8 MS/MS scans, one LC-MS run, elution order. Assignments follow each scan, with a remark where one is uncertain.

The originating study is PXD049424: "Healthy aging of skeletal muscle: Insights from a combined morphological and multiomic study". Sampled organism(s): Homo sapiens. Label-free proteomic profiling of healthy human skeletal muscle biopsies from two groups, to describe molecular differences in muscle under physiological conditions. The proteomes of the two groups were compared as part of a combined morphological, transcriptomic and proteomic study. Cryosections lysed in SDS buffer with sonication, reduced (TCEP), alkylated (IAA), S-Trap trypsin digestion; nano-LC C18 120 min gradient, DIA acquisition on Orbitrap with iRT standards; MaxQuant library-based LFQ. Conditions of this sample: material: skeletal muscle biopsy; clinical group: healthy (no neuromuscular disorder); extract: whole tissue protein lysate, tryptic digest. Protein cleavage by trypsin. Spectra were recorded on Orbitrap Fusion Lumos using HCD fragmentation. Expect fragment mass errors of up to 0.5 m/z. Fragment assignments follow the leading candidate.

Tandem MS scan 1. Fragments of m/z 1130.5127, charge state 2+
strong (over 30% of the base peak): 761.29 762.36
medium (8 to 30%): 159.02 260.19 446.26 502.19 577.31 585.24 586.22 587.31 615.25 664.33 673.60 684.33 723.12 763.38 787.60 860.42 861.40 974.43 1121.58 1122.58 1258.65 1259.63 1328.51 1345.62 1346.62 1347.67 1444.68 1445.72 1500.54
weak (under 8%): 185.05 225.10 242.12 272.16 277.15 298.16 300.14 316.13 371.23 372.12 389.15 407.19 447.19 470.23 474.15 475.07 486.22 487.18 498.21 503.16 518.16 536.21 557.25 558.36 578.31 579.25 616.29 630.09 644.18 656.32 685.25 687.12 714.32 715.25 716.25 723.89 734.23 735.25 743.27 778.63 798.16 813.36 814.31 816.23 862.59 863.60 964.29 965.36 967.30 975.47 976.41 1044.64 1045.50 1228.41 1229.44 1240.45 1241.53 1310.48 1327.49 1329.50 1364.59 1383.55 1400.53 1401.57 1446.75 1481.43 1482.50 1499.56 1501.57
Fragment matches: {"imm(W)": 159.02, "b3-H2O": 242.12, "y2 or b3": 260.19, "b4-H2O": 389.15, "b4": 407.19, "y3": 446.26, "y3 M+1": 447.19, "b5-H2O": 518.16, "b5": 536.21, "y4": 577.31, "y4 M+1": 578.31, "y5": 664.33, "y11²⁺": 673.60, "b6": 687.12, "y12²⁺": 723.12, "y6": 761.29, "y6 M+1": 762.36, "y13²⁺": 787.60, "b7-H2O": 798.16, "b7": 816.23, "y7": 860.42, "y7 M+1": 861.40, "y8": 974.43, "y8 M+1": 975.47, "y9": 1121.58, "y10-NH3": 1241.53, "y10": 1258.65, "y11": 1345.62, "b12-NH3": 1383.55, "b12": 1400.53, "y12": 1444.68, "b13-NH3": 1482.50, "b13": 1499.56}
Likeliest peptide: TASFEC(triox)EVSHFNVPSMWLK (0.90)

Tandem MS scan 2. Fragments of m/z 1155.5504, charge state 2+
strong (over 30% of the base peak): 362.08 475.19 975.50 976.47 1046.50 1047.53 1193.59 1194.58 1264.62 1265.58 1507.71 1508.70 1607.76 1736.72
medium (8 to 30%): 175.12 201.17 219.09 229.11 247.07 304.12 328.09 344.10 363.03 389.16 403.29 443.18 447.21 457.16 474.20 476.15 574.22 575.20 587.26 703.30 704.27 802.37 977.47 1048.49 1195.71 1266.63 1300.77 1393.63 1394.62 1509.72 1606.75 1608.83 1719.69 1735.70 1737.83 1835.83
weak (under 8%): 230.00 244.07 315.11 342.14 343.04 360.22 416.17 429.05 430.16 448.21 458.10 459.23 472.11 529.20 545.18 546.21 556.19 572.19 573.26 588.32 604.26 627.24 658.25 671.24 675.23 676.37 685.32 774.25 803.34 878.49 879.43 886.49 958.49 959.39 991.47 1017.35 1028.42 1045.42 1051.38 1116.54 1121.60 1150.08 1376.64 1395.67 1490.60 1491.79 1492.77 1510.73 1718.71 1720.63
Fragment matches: {"y1": 175.12, "a2": 219.09, "b2-H2O": 229.11, "b2": 247.07, "y2": 304.12, "b3-H2O": 344.10, "b3": 362.08, "b3 M+1": 363.03, "y3": 403.29, "a4": 447.21, "b4-H2O or y4-NH3": 457.16, "y4": 474.20, "b4": 475.19, "b4 M+1": 476.15, "b5-H2O": 556.19, "b5": 574.22, "b5 M+1": 575.20, "y5": 587.26, "a6": 675.23, "b6-H2O": 685.32, "b6": 703.30, "b6 M+1": 704.27, "a7": 774.25, "b7": 802.37, "y7": 879.43, "y8-H2O": 958.49, "y17²⁺": 975.50, "a9": 1017.35, "b9-NH3": 1028.42, "b9": 1045.42, "y9": 1047.53, "y9 M+1": 1048.49, "b10": 1116.54, "y10": 1194.58, "y10 M+1": 1195.71, "y11": 1265.58, "y11 M+1": 1266.63, "y12-H2O": 1376.64, "y12": 1394.62, "y12 M+1": 1395.67, "y13-H2O": 1490.60, "y13-H2O M+1": 1491.79, "y13": 1508.70, "y13 M+1": 1509.72, "y14": 1607.76, "y14 M+1": 1608.83, "y15-H2O": 1718.71, "y15-NH3": 1719.69, "y15-NH3 M+1": 1720.63, "y15": 1736.72, "y15 M+1": 1737.83, "y16": 1835.83}
Likeliest peptide: DMDLVEVNEAFAPQ(deam)YLAVER (0.85)

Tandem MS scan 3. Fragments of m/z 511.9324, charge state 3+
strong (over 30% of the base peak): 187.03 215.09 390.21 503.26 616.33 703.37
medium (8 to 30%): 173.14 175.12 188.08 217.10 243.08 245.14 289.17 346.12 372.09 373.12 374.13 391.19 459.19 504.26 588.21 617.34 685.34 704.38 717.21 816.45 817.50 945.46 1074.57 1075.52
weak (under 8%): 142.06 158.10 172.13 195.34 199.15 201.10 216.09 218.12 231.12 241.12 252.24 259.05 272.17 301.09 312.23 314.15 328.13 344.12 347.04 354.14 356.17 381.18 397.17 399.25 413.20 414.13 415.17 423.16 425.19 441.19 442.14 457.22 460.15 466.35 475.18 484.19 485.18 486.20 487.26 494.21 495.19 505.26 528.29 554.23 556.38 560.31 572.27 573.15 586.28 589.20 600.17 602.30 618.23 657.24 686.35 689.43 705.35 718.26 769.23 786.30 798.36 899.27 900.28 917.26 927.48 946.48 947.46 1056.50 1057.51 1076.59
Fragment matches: {"y1-NH3": 158.10, "y1": 175.12, "a2": 187.03, "b2": 215.09, "y2": 289.17, "b3-H2O": 328.13, "b3": 346.12, "y3-H2O": 372.09, "y3": 390.21, "y3 M+1": 391.19, "b4-H2O": 441.19, "b4 or b8²⁺": 459.19, "y4": 503.26, "y4 M+1": 504.26, "b5": 588.21, "b5 M+1": 589.20, "y5": 616.33, "y5 M+1": 617.34, "y6-H2O": 685.34, "y6": 703.37, "y6 M+1": 704.38, "b6": 717.21, "b6 M+1": 718.26, "y7": 816.45, "y8": 945.46, "y8 M+1": 946.48, "y9": 1074.57, "y9 M+1": 1075.52}
Likeliest peptide: DVMLEELSLLTNR isolated at M+1 (0.65)

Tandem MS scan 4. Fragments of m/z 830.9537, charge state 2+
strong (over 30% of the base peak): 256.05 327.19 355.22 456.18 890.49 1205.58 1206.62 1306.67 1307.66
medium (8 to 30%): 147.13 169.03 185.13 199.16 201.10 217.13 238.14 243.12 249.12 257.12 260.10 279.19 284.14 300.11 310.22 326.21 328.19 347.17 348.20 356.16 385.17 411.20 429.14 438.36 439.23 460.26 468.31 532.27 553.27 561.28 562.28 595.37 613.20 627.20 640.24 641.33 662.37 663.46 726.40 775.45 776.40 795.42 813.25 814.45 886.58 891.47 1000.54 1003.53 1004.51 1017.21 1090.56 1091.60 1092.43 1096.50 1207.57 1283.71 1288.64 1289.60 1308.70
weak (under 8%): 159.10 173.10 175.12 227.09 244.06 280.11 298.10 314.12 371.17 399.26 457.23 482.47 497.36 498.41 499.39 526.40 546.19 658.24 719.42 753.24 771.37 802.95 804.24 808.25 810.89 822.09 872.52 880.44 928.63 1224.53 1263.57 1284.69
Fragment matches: {"y1": 147.13, "b2-H2O": 238.14, "y2-NH3": 243.12, "b2": 256.05, "y2": 260.10, "a3": 327.19, "y3": 347.17, "b3": 355.22, "b3 M+1": 356.16, "b4": 456.18, "b4 M+1": 457.23, "y4": 460.26, "b5-H2O": 553.27, "y5": 561.28, "b6-H2O": 640.24, "b6-NH3": 641.33, "b6": 658.24, "y6": 662.37, "y6 M+1": 663.46, "b7-H2O": 753.24, "b7": 771.37, "y7": 775.45, "y7 M+1": 776.40, "parent-H2O²⁺": 822.09, "y8-H2O": 872.52, "y8": 890.49, "y8 M+1": 891.47, "y9": 1003.53, "y10": 1090.56, "y11": 1205.58, "y11 M+1": 1206.62, "y12-H2O": 1288.64, "y12-NH3": 1289.60, "y12": 1306.67}
Likeliest peptide: (fo)-INVTDSLDLTTLSIK (0.85)

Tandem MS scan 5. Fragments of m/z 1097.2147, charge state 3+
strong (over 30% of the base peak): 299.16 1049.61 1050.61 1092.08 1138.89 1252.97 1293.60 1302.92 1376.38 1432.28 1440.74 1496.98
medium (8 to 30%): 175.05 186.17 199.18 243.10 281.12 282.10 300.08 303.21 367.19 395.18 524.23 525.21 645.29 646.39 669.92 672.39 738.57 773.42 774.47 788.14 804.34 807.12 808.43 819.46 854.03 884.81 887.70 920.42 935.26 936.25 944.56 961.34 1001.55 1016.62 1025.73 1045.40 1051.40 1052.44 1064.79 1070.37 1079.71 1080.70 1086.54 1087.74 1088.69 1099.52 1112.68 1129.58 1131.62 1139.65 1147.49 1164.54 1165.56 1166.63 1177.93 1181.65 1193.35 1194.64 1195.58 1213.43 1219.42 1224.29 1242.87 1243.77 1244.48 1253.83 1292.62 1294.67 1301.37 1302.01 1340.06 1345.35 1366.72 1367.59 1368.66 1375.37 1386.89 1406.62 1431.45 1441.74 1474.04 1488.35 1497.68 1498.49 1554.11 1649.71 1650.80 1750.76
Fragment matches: {"y1": 175.05, "b2": 186.17, "b3-H2O": 281.12, "b3-NH3": 282.10, "b3": 299.16, "y3": 303.21, "b4-NH3": 395.18, "b5-NH3": 524.23, "y6": 645.29, "y7": 774.47, "y16²⁺": 944.56, "y17²⁺": 1001.55, "y18²⁺": 1052.44, "b10-NH3": 1099.52, "y10-H2O": 1147.49, "y10": 1165.56, "y10 M+1": 1166.63, "y21²⁺": 1194.64, "y11": 1293.60, "y11 M+1": 1294.67, "y23²⁺": 1302.01, "y24²⁺": 1375.37, "y12": 1406.62, "y14": 1649.71, "y14 M+1": 1650.80, "y15": 1750.76}
Likeliest peptide: QGLLEFVDITATNHTNEIQDYLQ(deam)QLTGAR (0.40) or QGLLEFVDITATNHTNEIQDYLQQ(deam)LTGAR (0.40) or QGLLEFVDITATNHTNEIQ(deam)DYLQQLTGAR (0.15)

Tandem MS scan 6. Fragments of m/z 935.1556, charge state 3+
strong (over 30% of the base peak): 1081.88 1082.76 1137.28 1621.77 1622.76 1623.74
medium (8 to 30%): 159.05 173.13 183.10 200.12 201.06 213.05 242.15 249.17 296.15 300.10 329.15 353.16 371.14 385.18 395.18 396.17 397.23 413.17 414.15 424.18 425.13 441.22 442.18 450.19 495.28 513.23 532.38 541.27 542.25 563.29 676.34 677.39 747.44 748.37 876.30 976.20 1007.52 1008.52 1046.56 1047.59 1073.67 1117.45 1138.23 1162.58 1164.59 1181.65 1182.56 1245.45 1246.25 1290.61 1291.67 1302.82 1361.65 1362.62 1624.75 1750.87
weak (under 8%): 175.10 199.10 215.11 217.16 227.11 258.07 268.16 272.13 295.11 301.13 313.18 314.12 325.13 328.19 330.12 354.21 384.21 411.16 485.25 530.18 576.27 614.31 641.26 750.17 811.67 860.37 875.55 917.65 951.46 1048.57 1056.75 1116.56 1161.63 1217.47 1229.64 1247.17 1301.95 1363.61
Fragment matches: {"imm(W)": 159.05, "a2": 173.13, "y1": 175.10, "b2-H2O": 183.10, "b2": 201.06, "b3-H2O": 296.15, "b4-H2O": 353.16, "b4-H2O M+1": 354.21, "b4": 371.14, "b5-H2O": 424.18, "b5": 442.18, "y3": 450.19, "a6": 485.25, "b6-H2O": 495.28, "b6": 513.23, "y4": 563.29, "b7": 641.26, "y5": 676.34, "y6": 747.44, "y14²⁺": 875.55, "y8": 1046.56, "y18²⁺": 1081.88, "y9": 1161.63, "b12-NH3": 1164.59, "y22²⁺": 1245.45, "y10": 1290.61, "y11": 1361.65, "y11 M+1": 1362.62, "y13": 1621.77}
Likeliest peptide: EALGAAQPDSLKPYAEDIWALLFQR isolated at M+1 (0.85)

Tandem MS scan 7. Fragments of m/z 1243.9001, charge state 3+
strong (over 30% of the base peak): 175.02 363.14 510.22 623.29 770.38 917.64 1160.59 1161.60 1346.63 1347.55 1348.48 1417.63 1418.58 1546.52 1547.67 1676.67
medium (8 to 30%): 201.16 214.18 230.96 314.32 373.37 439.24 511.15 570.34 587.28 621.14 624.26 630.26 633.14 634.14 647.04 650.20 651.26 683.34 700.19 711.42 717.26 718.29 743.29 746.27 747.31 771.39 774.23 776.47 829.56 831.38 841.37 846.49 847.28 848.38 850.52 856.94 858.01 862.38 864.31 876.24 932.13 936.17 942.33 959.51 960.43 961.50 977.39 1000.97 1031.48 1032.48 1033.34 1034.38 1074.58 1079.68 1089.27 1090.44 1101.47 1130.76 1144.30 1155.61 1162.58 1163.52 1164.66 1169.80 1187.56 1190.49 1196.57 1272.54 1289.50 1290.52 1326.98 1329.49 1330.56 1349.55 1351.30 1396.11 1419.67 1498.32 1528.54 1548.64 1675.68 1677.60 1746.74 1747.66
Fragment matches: {"y1": 175.02, "y3": 363.14, "y4": 510.22, "y4 M+1": 511.15, "y5": 623.29, "y5 M+1": 624.26, "b6": 650.20, "y6": 770.38, "b17²⁺": 862.38, "b8": 864.31, "b18-H2O²⁺ or y7": 917.64, "b9-H2O": 959.51, "b9-NH3": 960.43, "b9": 977.39, "y8": 1031.48, "y8 M+1": 1032.48, "y9": 1160.59, "y10-NH3": 1272.54, "y10": 1289.50, "y11": 1346.63, "y11 M+1": 1347.55, "y12": 1417.63, "y13": 1546.52, "y13 M+1": 1547.67, "y14": 1675.68, "y15": 1746.74, "y15 M+1": 1747.66}
Likeliest peptide: FM(ox)LNGALTIGTMDGANVEMAEEAGEENFFIFGMR isolated at M+1 (0.60) or FM(ox)LNGALTIGTMDGANVEMAEEAGEEN(deam)FFIFGMR (0.15) or FMLNGALTIGTMDGANVEM(ox)AEEAGEENFFIFGMR isolated at M+1 (0.10) or FMLNGALTIGTM(ox)DGANVEMAEEAGEENFFIFGMR isolated at M+1 (0.05)

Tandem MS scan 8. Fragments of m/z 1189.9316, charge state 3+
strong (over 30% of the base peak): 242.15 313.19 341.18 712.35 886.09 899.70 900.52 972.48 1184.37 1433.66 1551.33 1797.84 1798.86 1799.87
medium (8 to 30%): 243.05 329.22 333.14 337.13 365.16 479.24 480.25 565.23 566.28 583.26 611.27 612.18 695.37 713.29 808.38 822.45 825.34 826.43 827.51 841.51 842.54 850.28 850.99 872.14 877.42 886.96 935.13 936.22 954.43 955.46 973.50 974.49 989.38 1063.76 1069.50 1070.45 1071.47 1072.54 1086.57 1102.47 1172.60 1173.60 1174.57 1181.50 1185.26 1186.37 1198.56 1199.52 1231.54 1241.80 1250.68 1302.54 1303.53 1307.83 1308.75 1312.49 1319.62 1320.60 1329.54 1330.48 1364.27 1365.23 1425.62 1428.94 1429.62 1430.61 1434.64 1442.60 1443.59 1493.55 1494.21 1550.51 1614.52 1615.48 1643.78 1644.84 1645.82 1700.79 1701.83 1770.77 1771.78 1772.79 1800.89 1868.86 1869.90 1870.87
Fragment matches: {"b2": 242.15, "a3": 313.19, "y3": 333.14, "b3": 341.18, "y4": 480.25, "b5-NH3": 566.28, "b5": 583.26, "y5": 611.27, "y5 M+1": 612.18, "b6-NH3 or y6-NH3": 695.37, "y6 or b6": 712.35, "y7-NH3": 808.38, "y14²⁺": 822.45, "y7": 825.34, "b7 or b14-H2O²⁺": 841.51, "y15²⁺": 850.99, "b15²⁺": 886.09, "y16²⁺": 899.70, "y17²⁺": 935.13, "y8": 972.48, "y8 M+1": 973.50, "y19²⁺": 1063.76, "b9": 1069.50, "b9 M+1": 1070.45, "y9": 1071.47, "y9 M+1": 1072.54, "y10": 1172.60, "y10 M+1": 1173.60, "b10-NH3": 1181.50, "b10 or b21²⁺": 1198.56, "y23²⁺": 1307.83, "y11": 1319.62, "y11 M+1": 1320.60, "b11": 1329.54, "b11 M+1": 1330.48, "y24²⁺": 1364.27, "b12-NH3": 1425.62, "y25²⁺ or b25²⁺": 1428.94, "y12": 1433.66, "y12 M+1": 1434.64, "b12": 1442.60, "b12 M+1": 1443.59, "y26²⁺": 1493.55, "y27²⁺": 1550.51, "y28²⁺": 1614.52, "y14": 1643.78, "y14 M+1": 1644.84, "y15": 1700.79, "y15 M+1": 1701.83, "b15": 1770.77, "b15 M+1": 1771.78, "y16": 1797.84, "y16 M+1": 1798.86, "y17": 1868.86, "y17 M+1": 1869.90}
Likeliest peptide: (fo)-VNVKNEEIDEMIKEAPGPINFTVFLTMFGEK (0.70)